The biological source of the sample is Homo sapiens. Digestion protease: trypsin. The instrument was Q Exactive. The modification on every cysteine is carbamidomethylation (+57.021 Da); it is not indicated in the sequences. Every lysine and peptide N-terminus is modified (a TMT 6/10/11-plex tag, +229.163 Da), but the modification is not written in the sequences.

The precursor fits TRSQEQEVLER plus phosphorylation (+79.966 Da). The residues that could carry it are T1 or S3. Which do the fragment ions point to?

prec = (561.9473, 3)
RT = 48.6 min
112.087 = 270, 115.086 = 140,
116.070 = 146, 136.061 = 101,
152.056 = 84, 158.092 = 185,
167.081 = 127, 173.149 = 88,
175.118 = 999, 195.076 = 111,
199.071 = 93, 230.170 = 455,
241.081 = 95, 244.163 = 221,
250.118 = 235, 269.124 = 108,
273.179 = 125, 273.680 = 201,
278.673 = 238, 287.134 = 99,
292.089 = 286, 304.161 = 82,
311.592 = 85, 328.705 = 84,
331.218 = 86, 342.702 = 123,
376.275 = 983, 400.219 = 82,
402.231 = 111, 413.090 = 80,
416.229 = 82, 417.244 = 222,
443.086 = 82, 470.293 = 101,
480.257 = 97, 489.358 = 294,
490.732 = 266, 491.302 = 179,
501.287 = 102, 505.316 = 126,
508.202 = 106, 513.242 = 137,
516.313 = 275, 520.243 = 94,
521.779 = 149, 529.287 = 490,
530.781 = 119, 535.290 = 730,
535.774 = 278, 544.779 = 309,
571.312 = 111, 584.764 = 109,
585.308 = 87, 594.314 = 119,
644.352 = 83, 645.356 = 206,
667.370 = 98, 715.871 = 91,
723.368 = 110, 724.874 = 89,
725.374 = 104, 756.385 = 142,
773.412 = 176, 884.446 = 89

S3 accounts for b2(2+) at 244.163 and b1 at 331.218, which T1 cannot do. The modification is on S3: TRS[Phospho]QEQEVLER.

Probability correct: 99%
Peak assignments:
175.118	y1
304.161	y2
417.244	y3
516.313	y4
645.356	y5
773.412	y6
331.218	b1
244.163	b2(2+)
520.243	b6(2+)
584.764	b7(2+)
158.092	y1-17
287.134	y2-17
400.219	y3-17
756.385	y6-17
884.446	y7-18
470.293	b2-17
278.673	b3-98(2+)
342.702	b4-98(2+)
535.774	b7-98(2+)
585.308	b8-98(2+)
529.287	precursor-98(3+)
112.087	immonium R-17
230.170	cleaved tag